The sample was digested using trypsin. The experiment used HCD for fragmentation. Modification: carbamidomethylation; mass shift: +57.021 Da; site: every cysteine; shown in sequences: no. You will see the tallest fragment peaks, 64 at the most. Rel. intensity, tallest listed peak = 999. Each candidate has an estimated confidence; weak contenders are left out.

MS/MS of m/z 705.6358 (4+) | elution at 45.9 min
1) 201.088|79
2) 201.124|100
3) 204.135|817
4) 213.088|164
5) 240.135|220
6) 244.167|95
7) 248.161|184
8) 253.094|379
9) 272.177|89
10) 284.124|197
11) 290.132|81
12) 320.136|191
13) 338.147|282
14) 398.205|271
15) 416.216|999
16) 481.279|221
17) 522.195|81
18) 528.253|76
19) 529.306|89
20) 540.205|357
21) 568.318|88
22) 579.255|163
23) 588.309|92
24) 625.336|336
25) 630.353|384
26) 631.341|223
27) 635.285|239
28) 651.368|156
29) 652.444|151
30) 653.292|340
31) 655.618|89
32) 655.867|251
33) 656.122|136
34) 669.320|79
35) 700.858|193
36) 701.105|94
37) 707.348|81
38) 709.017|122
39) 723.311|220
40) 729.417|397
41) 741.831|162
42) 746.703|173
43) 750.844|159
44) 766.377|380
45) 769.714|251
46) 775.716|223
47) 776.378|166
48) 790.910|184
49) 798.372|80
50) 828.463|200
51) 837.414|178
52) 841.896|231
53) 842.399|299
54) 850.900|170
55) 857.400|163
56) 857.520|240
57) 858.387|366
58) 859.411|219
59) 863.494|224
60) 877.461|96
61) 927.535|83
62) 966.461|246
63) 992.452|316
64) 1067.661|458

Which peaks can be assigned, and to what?
y2 (204.14), y4 (416.22), y5 (529.31), y6 (630.35), y7 (729.42), y8 (857.52), y10 (1067.66), y16^2+ (863.49), y17^2+ (927.54), y24^4+ (655.62), b2 (201.09), b3 (338.15), b5 (540.21), b6 (653.29), b7 (766.38), b8 (837.41), b9 (966.46), y4-18 (398.21), b3-18 (320.14), b5-18 (522.20), b6-18 (635.29), internal SI (201.12), internal PD (213.09), internal HD (253.09), internal PIKVTL (652.44), y24^4+ isotope (655.87), y24^4+ 2nd isotope (656.12)

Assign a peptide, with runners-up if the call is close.
AEHDSILAEKAEKDSKPIKVTLPDGK
Match probability: 0.99